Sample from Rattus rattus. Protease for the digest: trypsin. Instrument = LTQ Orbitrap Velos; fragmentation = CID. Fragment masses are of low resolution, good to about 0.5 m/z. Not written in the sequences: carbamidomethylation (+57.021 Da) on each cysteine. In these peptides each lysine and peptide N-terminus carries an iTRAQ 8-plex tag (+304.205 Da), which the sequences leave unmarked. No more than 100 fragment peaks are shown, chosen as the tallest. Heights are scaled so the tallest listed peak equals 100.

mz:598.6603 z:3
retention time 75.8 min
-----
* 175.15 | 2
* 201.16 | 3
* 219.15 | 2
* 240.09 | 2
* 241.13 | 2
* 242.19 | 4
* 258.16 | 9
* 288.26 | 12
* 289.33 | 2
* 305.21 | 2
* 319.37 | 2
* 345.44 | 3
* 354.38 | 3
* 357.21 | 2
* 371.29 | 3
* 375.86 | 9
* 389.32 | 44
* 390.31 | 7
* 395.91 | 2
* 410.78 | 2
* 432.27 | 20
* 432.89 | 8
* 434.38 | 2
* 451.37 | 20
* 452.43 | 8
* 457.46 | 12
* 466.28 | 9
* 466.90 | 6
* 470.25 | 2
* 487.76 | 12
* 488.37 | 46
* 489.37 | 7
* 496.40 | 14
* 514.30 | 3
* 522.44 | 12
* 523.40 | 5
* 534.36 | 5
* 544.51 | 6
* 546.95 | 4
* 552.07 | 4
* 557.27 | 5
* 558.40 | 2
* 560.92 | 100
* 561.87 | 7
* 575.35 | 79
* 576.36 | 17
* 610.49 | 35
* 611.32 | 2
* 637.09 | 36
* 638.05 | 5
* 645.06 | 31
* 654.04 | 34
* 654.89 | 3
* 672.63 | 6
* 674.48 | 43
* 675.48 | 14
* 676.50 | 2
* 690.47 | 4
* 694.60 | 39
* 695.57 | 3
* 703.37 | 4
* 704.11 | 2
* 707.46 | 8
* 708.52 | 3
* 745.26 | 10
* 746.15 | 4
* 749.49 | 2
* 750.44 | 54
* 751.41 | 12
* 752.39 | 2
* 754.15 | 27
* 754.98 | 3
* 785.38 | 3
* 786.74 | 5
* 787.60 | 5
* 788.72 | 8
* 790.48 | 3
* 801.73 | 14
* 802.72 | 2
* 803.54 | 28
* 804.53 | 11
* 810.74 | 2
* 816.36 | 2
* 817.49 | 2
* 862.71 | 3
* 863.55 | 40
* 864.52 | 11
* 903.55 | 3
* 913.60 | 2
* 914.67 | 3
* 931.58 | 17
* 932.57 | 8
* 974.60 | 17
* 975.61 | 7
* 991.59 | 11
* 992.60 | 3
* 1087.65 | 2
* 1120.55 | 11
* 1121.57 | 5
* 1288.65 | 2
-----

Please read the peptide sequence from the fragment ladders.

The 3+ precursor ion, m/z 598.6603, has neutral mass 1792.959 Da.

y series, C-terminal residue first, counted from water plus a proton (19.018):
y1 175.15: +156.13 = R
y2 288.26: +113.11 = L/I
y3 389.32: +101.06 = T
y4 488.37: +99.05 = V
y5 575.35: +86.98 = S
y6 674.48: +99.13 = V
y7 803.54: +129.06 = E
y8 931.58: +128.04 = Q
What remains between the final y ion and the whole peptide (MH+)? 862.39 = an unassigned stretch

b-ion series, N-terminus onward, starting at 1.007 (a proton):
b2 522.44: +521.43 = a mass that would fit C(+57.02) + G, after taking off the terminal +304.21
b4 750.44: +228.00 = a mass that would fit D + L/I, or E + V, or M + P, or N + N
b5 863.55: +113.11 = L/I
b6 991.59: +128.04 = Q
b7 1120.55: +128.96 = E

Partial sequence: (521.43 Da)(228.00 Da)LQEVSVTLR. Mass does not tell L from I, so L stands for either.

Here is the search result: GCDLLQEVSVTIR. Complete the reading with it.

The gap of 521.43 is [+304.2054]-GC[+57.0215], calculated 521.257.
The gap of 228.00 is DL, calculated 228.111.
The peptide's calculated mass is 1792.966 Da.

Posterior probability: 0.99
Peak assignments: y1+ = 175.15 | y2+ = 288.26 | y3+ = 389.32 | y4+ = 488.37 | y5+ = 575.35 | y6+ = 674.48 | y7+ = 803.54 | y8+ = 931.58 | y8++ = 466.28 | y11++ = 637.09 | b2+ = 522.44 | b4+ = 750.44 | b4++ = 375.86 | b5+ = 863.55 | b5++ = 432.27 | b6+ = 991.59 | b6++ = 496.40 | b7+ = 1120.55 | b7++ = 560.92 | b8++ = 610.49 | b9++ = 654.04 | b11++ = 754.15 | y3-H2O+ = 371.29 | y8-H2O+ = 913.60 | y8-H2O++ = 457.46 | b9-H2O++ = 645.06 | b10-H2O++ = 694.60 | b12-H2O++ = 801.73 | y3+ 13C = 390.31 | y4+ 13C = 489.37 | b2+ 13C = 523.40 | y5+ 13C = 576.36 | y6+ 13C = 675.48 | b4+ 13C = 751.41 | y7+ 13C = 804.53 | b5+ 13C = 864.52 | y8+ 13C = 932.57 | b6+ 13C = 992.60 | b7+ 13C = 1121.57